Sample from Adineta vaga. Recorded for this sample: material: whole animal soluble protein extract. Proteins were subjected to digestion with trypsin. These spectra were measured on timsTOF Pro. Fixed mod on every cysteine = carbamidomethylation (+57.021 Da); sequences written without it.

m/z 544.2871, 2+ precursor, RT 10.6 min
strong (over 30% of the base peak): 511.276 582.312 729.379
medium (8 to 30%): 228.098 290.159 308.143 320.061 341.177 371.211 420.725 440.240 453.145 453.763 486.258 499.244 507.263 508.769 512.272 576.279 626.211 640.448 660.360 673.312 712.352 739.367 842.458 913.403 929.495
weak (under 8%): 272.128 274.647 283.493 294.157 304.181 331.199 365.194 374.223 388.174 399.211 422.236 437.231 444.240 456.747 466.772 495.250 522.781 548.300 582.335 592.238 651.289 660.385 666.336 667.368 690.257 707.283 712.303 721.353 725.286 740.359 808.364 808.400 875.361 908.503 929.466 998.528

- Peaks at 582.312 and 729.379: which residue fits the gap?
  Gap 147.067: phenylalanine (F), residue mass 147.068.

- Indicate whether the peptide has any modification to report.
  No, nothing to report.

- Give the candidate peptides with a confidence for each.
  ASSIFAAHQR
Certainty: almost certain
Alternatives: -

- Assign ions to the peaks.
  440.240 (y_3), 511.276 (y_4), 582.312 (y_5), 729.379 (y_6), 365.194 (y_6++), 842.458 (y_7), 929.495 (y_8), 508.769 (y_9++), 712.352 (y_6-NH3), 998.528 (y_9-H2O), 228.098 (b_3-H2O)

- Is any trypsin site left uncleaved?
  It has none.

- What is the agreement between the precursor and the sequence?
  m/z calculated: 544.2858. Resulting error: +2.4 ppm.

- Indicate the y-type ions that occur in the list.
  y3, y4, y5, y6, y7, y8 and y9.

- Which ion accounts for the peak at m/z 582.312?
  The peak at m/z 582.312 comes from y_5, that is, the last 5 residues (AAHQR), charge 1+.